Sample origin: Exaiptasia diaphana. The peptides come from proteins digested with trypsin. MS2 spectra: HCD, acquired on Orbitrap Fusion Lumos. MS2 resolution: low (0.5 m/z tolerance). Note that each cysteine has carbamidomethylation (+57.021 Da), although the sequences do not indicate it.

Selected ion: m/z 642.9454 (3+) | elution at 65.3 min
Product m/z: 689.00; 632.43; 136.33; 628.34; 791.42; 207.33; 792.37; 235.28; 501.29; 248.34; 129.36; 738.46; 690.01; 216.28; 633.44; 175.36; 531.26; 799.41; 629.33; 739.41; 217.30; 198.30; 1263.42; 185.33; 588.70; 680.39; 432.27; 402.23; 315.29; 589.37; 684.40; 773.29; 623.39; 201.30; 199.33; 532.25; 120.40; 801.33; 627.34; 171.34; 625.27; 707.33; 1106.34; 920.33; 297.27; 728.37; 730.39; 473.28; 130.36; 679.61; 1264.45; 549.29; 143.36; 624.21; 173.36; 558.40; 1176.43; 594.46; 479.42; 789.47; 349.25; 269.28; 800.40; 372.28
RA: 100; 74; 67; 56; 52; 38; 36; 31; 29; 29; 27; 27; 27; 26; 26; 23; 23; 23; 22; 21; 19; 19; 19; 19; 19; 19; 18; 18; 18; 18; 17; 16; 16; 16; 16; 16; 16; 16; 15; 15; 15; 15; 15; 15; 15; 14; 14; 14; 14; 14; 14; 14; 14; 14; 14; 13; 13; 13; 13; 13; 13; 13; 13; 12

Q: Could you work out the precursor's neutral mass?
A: Computed: 1925.814 Da. Method: (m/z − 1.00728) × 3.

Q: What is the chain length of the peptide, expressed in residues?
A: 17 residues long.

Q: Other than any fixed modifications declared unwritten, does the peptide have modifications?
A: Yes. Reportable: oxidation on M8.

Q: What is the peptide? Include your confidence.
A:
#1 AGSESEIM(ox)DAFSHWDTK (prob. 0.99)

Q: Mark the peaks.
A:
imm F	120.40
b(2) or y(1)-H2O	129.36
b(3)-H2O	198.30
b(3)	216.28
y(2)	248.34
b(5)	432.27
y(4)	549.29
y(10) 2+	627.34

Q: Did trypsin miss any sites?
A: None present.